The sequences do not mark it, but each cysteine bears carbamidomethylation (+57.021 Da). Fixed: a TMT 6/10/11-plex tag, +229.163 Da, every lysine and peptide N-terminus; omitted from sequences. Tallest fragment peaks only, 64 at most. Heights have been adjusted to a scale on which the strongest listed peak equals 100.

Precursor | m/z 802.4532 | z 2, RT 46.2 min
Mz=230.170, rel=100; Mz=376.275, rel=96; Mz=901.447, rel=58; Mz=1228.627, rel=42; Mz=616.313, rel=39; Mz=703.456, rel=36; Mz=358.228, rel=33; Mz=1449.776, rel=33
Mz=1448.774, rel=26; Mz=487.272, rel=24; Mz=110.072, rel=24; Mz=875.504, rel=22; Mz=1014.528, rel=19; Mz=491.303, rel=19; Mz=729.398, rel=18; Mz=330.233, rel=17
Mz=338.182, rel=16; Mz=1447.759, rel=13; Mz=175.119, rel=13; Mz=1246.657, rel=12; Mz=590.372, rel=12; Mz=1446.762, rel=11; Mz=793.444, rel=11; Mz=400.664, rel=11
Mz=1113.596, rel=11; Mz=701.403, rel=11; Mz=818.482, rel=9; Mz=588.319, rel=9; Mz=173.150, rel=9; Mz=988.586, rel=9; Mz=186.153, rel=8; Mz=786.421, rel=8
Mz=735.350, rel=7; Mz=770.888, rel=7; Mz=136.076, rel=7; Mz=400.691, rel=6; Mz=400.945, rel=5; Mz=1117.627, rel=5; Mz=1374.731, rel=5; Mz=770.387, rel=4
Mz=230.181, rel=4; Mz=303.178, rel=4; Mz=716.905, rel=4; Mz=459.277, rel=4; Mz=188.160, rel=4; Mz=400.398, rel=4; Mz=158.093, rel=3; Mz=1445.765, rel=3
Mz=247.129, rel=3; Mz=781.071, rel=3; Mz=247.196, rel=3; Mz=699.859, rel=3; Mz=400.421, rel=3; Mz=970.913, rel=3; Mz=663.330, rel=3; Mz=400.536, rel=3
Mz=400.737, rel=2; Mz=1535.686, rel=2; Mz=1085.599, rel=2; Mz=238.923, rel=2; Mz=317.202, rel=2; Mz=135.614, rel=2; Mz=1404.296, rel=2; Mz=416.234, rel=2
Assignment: QEELGDLVDK, near certain, 99%
Mods: only the fixed ones
Molecular formula: C64[13C]8H120N14[15N]2O24
Share of listed intensity explained: 69%
Bonds covered: 9 of 9
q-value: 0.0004
Source protein: Huntingtin interacting protein 1 (Hip1, A0ABK0LGQ7)
Position in protein: 788-797
Measured neutral mass: 1602.892 Da
Stretches of unproven order: none
Interpreted peaks:
Mz=230.170, rel=100, label=cleaved tag; Mz=376.275, rel=96, label=y1; Mz=901.447, rel=58, label=b6; Mz=1228.627, rel=42, label=b9; Mz=616.313, rel=39, label=b3; Mz=703.456, rel=36, label=y4; Mz=358.228, rel=33, label=b1; Mz=1449.776, rel=33, label=?
Mz=1448.774, rel=26, label=?; Mz=487.272, rel=24, label=b2; Mz=110.072, rel=24, label=?; Mz=875.504, rel=22, label=y6; Mz=1014.528, rel=19, label=b7; Mz=491.303, rel=19, label=y2; Mz=729.398, rel=18, label=b4; Mz=330.233, rel=17, label=a1
Mz=338.182, rel=16, label=?; Mz=1447.759, rel=13, label=?; Mz=175.119, rel=13, label=?; Mz=1246.657, rel=12, label=?; Mz=590.372, rel=12, label=y3; Mz=1446.762, rel=11, label=?; Mz=793.444, rel=11, label=precursor-H2O²⁺; Mz=400.664, rel=11, label=?
Mz=1113.596, rel=11, label=b8; Mz=701.403, rel=11, label=a4; Mz=818.482, rel=9, label=y5; Mz=588.319, rel=9, label=a3; Mz=173.150, rel=9, label=?; Mz=988.586, rel=9, label=y7; Mz=186.153, rel=8, label=?; Mz=786.421, rel=8, label=b5
Mz=735.350, rel=7, label=?; Mz=770.888, rel=7, label=?; Mz=136.076, rel=7, label=?; Mz=400.691, rel=6, label=?; Mz=400.945, rel=5, label=?; Mz=1117.627, rel=5, label=y8; Mz=1374.731, rel=5, label=?; Mz=770.387, rel=4, label=?
Mz=230.181, rel=4, label=?; Mz=303.178, rel=4, label=?; Mz=716.905, rel=4, label=?; Mz=459.277, rel=4, label=a2; Mz=188.160, rel=4, label=?; Mz=400.398, rel=4, label=?; Mz=158.093, rel=3, label=?; Mz=1445.765, rel=3, label=?
Mz=247.129, rel=3, label=?; Mz=781.071, rel=3, label=?; Mz=247.196, rel=3, label=?; Mz=699.859, rel=3, label=?; Mz=400.421, rel=3, label=?; Mz=970.913, rel=3, label=?; Mz=663.330, rel=3, label=?; Mz=400.536, rel=3, label=?
Mz=400.737, rel=2, label=y5-H2O²⁺; Mz=1535.686, rel=2, label=?; Mz=1085.599, rel=2, label=a8; Mz=238.923, rel=2, label=?; Mz=317.202, rel=2, label=?; Mz=135.614, rel=2, label=?; Mz=1404.296, rel=2, label=?; Mz=416.234, rel=2, label=?

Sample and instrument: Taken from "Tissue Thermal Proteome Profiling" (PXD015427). Source species: Rattus norvegicus. Proteins were digested with trypsin. How were the spectra acquired? On Q Exactive, using HCD.